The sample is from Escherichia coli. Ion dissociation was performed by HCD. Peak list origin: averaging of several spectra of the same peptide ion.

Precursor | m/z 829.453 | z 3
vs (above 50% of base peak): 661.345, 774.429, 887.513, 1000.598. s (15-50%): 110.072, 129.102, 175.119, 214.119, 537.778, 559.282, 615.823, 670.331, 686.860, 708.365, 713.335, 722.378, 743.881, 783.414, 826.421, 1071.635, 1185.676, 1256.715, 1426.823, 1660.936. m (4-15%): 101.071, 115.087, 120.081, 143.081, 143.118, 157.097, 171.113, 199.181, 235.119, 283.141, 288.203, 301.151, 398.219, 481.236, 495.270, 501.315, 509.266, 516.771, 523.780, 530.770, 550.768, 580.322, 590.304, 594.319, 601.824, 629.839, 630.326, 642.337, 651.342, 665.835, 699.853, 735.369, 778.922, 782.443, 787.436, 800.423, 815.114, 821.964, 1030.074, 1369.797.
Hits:
* [Carbamyl]-LGSQFHIPHGLANALLIC[Carbamidomethyl]NVIR: 0.99
PTMs: carbamylation on the N-terminus and carbamidomethylation on C18
Calculated mass: 2485.3376 Da
Matched intensity: 75%
Bond coverage: 18 of 21
From protein: Bifunctional aldehyde-alcohol dehydrogenase AdhE (adhE, P0A9Q7)
Residues: 729-750
Organism: Escherichia coli
Residues whose order the peaks leave open: Q4-H6, N19-V20
Fragment assignments: y1+ 175.12 | y2+ 288.20 | y4+ 501.32 | y5+ 661.35 | y6+ 774.43 | y7+ 887.51 | y8+ 1000.60 | y9+ 1071.64 | y10+ 1185.68 | y11+ 1256.72 | y12+ 1369.80 | y13+ 1426.82 | y14++ 782.44 | y15+ 1660.94 | b1+ 157.10 | b2+ 214.12 | b3+ 301.15 | b6+ 713.34 | b7+ 826.42 | b9++ 530.77 | b10++ 559.28 | b11++ 615.82 | b12++ 651.34 | b13++ 708.37 | b14++ 743.88 | b15++ 800.42 | b3-H2O+ 283.14 | b10-NH3++ 550.77 | b12-H2O++ 642.34 | b13-NH3++ 699.85 | b14-NH3++ 735.37 | a1+ 129.10 | GL-CO internal 143.12 | GL internal 171.11 | PH internal 235.12 | FHI internal 398.22 | FHIP internal 495.27 | PHGLAN internal 590.30 | imm. Q 101.07 | imm. H 110.07 | imm. F 120.08